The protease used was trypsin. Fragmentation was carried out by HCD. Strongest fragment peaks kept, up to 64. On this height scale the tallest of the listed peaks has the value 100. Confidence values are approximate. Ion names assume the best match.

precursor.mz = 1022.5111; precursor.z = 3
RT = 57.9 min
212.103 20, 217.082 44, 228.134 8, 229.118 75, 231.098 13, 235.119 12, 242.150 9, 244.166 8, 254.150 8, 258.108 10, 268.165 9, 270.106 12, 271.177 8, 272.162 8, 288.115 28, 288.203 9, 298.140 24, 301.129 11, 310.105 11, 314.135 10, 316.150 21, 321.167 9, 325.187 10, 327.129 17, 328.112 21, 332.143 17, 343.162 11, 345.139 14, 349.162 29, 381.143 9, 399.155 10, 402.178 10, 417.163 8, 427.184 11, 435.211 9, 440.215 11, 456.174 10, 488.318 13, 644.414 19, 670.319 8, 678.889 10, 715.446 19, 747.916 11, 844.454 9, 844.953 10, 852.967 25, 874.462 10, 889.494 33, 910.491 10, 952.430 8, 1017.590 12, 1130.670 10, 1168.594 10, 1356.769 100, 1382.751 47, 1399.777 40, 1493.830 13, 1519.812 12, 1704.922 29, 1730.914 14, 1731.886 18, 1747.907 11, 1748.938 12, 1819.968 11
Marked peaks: 228.134 int. AGV, 229.118 b2+, 242.150 int. AGL, 254.150 int. GLT-H2O, 258.108 int. EAG, 271.177 y2-NH3+, 272.162 int. GLT, 288.203 y2+, 298.140 b3-H2O+, 314.135 int. TET-H2O, 316.150 b3+, 332.143 int. TET, 345.139 int. SEAG, 349.162 int. PNH, 402.178 int. TWN, 417.163 int. ESEA, 427.184 b4-H2O+, 488.318 y4+, 644.414 y6+, 715.446 y7+, 1382.751 y12-H2O+, 1519.812 y13-H2O+, 1730.914 y15-H2O+, 1731.886 y15-NH3+
Call: VESEAGLTETWNPNHPELK(cm)C(cam)AGVSLIR (prob. 35%) or anything else (prob. 65%)
Precursor neutral mass: 3064.511 Da